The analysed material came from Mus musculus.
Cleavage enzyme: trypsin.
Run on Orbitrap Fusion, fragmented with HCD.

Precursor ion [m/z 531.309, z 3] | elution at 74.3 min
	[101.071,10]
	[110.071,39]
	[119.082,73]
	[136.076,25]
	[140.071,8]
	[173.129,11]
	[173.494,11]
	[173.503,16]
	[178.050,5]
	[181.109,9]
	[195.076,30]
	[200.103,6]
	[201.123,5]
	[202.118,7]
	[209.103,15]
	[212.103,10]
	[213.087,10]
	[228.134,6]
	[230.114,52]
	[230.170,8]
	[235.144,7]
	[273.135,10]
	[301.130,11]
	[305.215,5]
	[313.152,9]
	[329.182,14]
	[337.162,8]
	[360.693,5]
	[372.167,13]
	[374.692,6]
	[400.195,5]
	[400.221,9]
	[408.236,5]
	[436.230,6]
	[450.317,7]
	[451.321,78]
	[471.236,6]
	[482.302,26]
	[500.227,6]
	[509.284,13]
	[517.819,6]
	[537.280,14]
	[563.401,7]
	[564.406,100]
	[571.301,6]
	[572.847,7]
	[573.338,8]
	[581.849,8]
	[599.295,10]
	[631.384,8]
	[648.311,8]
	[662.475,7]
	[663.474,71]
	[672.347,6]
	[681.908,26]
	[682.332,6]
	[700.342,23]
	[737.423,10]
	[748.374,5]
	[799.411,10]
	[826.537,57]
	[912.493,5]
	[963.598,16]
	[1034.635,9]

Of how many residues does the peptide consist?
11 residues.

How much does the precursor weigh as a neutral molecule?
Applying (m/z − 1.00728) × 3 yields 1590.905 Da.

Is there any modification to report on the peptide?
Yes, specifically a TMTpro tag on K11.

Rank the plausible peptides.
TQTVQAHYVLK(tmtpro) [99%]

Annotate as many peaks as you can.
immonium Q 101.071
immonium H 110.071
immonium Y 136.076
internal-TV-CO 173.129
internal-AH-CO 181.109
internal-QA 200.103
internal-TV 201.123
a(2) 202.118
internal-AH 209.103
b(2)-H2O 212.103
b(2)-NH3 213.087
internal-VQ 228.134
b(2) 230.114
internal-HY-CO 273.135
internal-HY 301.130
cleaved tag 305.215
b(3)-H2O 313.152
internal-QTV 329.182
internal-QAH 337.162
internal-AHY 372.167
b(7)-H2O^2 374.692
internal-HYV 400.195
internal-TVQA 400.221
internal-VQAH 436.230
y(1) 451.321
internal-AHYV 471.236
y(5)^2 482.302
internal-QAHY 500.227
y(6)^2 517.819
y(2) 564.406
b(10)^2 571.301
y(7)-NH3^2 573.338
y(7)^2 581.849
y(8)^2 631.384
y(3) 663.474
y(9)^2 681.908
y(10)-NH3^2 737.423
b(7)-H2O 748.374
y(4) 826.537
y(5) 963.598
y(6) 1034.635

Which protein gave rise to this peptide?
Alpha-2-macroglobulin (A2M, Q7SIH1, Bos taurus), residues 473 to 483.

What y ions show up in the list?
y1, y2, y3, y4, y5, y6, y7, y8 and y9.

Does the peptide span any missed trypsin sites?
The peptide contains none.